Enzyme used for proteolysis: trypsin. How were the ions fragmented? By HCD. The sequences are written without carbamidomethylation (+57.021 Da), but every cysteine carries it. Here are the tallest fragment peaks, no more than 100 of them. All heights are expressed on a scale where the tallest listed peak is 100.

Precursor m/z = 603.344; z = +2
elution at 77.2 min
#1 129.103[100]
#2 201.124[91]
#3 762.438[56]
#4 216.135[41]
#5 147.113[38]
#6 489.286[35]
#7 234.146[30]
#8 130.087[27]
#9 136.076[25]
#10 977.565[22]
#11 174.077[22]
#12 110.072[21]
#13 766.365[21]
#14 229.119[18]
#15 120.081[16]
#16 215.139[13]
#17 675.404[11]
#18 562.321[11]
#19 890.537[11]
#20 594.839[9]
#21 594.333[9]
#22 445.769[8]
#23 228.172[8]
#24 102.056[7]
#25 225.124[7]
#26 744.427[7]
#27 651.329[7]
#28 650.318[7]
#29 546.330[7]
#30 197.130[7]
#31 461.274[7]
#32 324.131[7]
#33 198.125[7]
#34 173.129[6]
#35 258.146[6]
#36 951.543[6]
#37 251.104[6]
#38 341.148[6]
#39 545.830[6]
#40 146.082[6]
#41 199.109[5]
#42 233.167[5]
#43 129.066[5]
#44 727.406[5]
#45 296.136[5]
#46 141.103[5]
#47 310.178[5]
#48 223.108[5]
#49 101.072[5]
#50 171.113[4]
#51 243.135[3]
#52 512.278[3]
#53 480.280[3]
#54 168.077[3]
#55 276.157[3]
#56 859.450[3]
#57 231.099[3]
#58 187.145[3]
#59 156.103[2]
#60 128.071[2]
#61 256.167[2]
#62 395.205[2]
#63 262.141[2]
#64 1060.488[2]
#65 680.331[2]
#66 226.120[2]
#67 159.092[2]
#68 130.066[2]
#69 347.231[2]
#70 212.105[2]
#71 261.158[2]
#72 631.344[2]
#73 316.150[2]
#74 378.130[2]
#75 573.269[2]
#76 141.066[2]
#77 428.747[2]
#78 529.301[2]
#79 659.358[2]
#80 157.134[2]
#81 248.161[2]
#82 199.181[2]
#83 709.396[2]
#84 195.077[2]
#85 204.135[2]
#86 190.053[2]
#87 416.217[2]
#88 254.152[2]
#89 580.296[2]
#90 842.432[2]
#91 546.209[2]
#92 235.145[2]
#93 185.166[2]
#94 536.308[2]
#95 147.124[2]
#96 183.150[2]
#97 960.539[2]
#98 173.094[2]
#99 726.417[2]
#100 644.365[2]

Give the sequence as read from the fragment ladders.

Since the precursor at m/z 603.344 has charge 2+, its neutral mass is 1204.673 Da.

y series, C-terminal residue first, counted from water plus a proton (19.018):
y1 147.113: +128.095 = K
y2 234.146: +87.033 = S
y3 347.231: +113.085 = L/I
y4 461.274: +114.043 = N
y5 562.321: +101.047 = T
y6 675.404: +113.083 = L/I
y7 762.438: +87.034 = S
y8 890.537: +128.099 = K
y9 977.565: +87.028 = S
The whole peptide (MH+) lies 228.12 above the last y ion, matching a gap that may be D + L/I, or E + V (this step gives no order)

From a start of one proton (1.007), the b ions read from the N-terminal end:
b2 229.119: +228.112 = a gap that may be D + L/I, or E + V, or M + P (this step gives no order)
b3 316.150: +87.031 = S
b? 644.365: +328.215 = a gap (residues unknown)
b? 859.450: +215.085 = a gap that may be N + T, or Q + S (this step gives no order)
What remains between the final b ion and the whole peptide (MH+, less water)? 328.22 = a gap (residues unknown)

Reading, N- to C-terminus: [228.112]SKSLTNLSK (unresolved stretches are given as masses). Read L as L or I.

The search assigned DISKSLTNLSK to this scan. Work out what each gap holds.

228.112 = DI (calculated 228.111)
Peptide mass: 1204.666 Da (calculated).

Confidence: 99%
Assigned peaks:
y1-H2O+	129.103
y1-NH3+	130.087
y1+	147.113
internal LT-CO	187.145
internal LT-H2O	197.130
a2+	201.124
internal LT	215.139
y2-H2O+	216.135
b2+	229.119
y2+	234.146
b3+	316.150
y3+	347.231
internal SLTN	416.217
y8++	445.769
y4+	461.274
y9-H2O++	480.280
y9++	489.286
y10++	545.830
y10++ 13C	546.330
y5+	562.321
prec-H2O++	594.333
prec-H2O++ 13C	594.839
b6+	644.365
y6+	675.404
b7-H2O+	727.406
y7-H2O+	744.427
y7+	762.438
b8-NH3+	842.432
b8+	859.450
y8+	890.537
y9-NH3+	960.539
y9+	977.565